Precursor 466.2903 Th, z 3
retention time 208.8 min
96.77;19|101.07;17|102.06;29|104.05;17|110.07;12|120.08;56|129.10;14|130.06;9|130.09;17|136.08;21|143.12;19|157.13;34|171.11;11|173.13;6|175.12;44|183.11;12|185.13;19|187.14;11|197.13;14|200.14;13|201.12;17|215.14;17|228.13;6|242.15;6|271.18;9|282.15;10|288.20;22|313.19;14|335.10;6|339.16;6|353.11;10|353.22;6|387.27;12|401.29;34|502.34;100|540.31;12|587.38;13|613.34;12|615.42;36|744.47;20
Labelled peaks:
| m/z | ion |
|---|---|
| 175.12 | y1 |
| 288.20 | y2 |
| 401.29 | y3 |
| 502.34 | y4 |
| 615.42 | y5 |
| 744.47 | y6 |
| 185.13 | b2 |
| 313.19 | b3 |
| 540.31 | b6 |
| 271.18 | y2-NH3 |
| 157.13 | a2 |
| 143.12 | internal VA-CO |
| 171.11 | internal VA |
| 187.14 | internal IT-CO |
| 197.13 | internal IT-H2O |
| 200.14 | internal QV-CO |
| 215.14 | internal IT |
| 228.13 | internal QV |
| 242.15 | internal LQ |
| 101.07 | imm(Q) |
| 102.06 | imm(E) |
Top candidate: ALQVAGLEITLIR
P(correct): 0.99
PTMs: none | Monoisotopic mass: 1395.8449 Da | Precursor error: +2.9 ppm | Cleavages seen: 9 of 12 | Residues the ladder does not order: A1-L2, V4-G6

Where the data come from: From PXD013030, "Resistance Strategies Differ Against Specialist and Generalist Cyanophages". The digesting enzyme was trypsin. Acquired on Q Exactive with HCD.